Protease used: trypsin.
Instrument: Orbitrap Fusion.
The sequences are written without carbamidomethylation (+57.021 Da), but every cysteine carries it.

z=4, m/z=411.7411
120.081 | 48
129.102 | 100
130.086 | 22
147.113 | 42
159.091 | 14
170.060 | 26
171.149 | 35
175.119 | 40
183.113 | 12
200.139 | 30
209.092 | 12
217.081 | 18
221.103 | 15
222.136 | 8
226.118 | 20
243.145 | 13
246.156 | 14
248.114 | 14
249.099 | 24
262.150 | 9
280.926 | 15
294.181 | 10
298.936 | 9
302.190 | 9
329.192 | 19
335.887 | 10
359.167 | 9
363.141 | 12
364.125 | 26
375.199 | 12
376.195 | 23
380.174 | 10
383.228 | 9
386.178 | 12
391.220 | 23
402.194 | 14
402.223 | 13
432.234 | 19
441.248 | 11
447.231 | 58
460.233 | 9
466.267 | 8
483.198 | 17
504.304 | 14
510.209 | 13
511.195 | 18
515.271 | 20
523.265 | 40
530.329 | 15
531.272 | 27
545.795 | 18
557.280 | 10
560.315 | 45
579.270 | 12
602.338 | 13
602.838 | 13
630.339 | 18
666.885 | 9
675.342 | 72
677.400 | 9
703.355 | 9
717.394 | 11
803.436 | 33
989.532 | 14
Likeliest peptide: VVNKLTSVKDIANSR
Posterior probability: 0.99
Also possible: none
Modifications: none
Monoisotopic mass: 1642.9366 Da
Precursor error: -0.8 ppm
Share of listed intensity explained: 30%
Bonds covered: 10 of 14
Order not fixed by the main ion series: V1-K4, S7-V8
Assigned peaks:
* 171.149 = a2
* 175.119 = y1
* 262.150 = y2
* 359.167 = y3-17
* 376.195 = y3
* 402.223 = y7(2+)
* 447.231 = y4
* 545.795 = y10(2+)
* 560.315 = y5
* 602.338 = y11(2+)
* 602.838 = y11(2+) isotope
* 675.342 = y6
* 803.436 = y7
* 989.532 = y9